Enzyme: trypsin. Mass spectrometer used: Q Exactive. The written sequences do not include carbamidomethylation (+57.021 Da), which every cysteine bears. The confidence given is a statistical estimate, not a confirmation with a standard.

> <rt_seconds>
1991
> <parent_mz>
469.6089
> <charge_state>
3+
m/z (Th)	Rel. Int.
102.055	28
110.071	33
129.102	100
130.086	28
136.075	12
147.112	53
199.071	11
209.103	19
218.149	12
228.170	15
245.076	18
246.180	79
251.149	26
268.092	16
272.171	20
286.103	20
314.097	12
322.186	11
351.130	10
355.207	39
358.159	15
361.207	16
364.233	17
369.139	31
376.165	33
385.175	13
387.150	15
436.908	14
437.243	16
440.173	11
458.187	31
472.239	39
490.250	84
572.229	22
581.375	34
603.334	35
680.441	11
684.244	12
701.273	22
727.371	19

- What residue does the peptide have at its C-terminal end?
  The residue is lysine (K).

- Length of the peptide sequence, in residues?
  Its length is 13 residues.

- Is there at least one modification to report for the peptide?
  No modification to report.

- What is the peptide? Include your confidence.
  VKVDNGNVIIHAK (0.99)

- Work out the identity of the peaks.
  147.11 y1
218.15 y2
355.21 y3
581.38 y5
680.44 y6
228.17 b2
727.37 b7
129.10 y1-H2O
130.09 y1-NH3
322.19 int. IHA
364.23 int. IIH
110.07 H immonium

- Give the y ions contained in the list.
  y1, y2, y3, y5 and y6.